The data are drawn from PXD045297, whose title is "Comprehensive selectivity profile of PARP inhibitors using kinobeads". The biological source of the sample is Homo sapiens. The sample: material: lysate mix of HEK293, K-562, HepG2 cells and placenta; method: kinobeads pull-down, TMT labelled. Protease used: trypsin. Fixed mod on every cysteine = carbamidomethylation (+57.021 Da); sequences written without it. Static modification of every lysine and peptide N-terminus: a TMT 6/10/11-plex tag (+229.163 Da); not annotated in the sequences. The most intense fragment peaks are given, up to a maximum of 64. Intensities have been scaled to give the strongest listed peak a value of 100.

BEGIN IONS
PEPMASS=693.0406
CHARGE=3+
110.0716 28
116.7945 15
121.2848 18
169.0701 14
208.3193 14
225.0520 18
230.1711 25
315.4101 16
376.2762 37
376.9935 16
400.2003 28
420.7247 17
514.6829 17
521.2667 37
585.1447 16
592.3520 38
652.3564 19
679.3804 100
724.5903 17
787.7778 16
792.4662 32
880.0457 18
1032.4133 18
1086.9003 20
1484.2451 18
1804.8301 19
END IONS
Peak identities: 376.2762 y1; 592.3520 y3; 679.3804 y4; 792.4662 y5; 652.3564 b4; 400.2003 b5²⁺; 521.2667 b7²⁺; 110.0716 imm(H); 230.1711 intact tag
Proposed sequence: LHGDM(ox)LEMILSSEK
Conf.: high, 99%
Other possibilities: none found
Modifications: oxidation on M5; Molecular formula: C84[13C]8H155N19[15N]2O28S2; Matched intensity: 54%; Observed mass: 2076.100 Da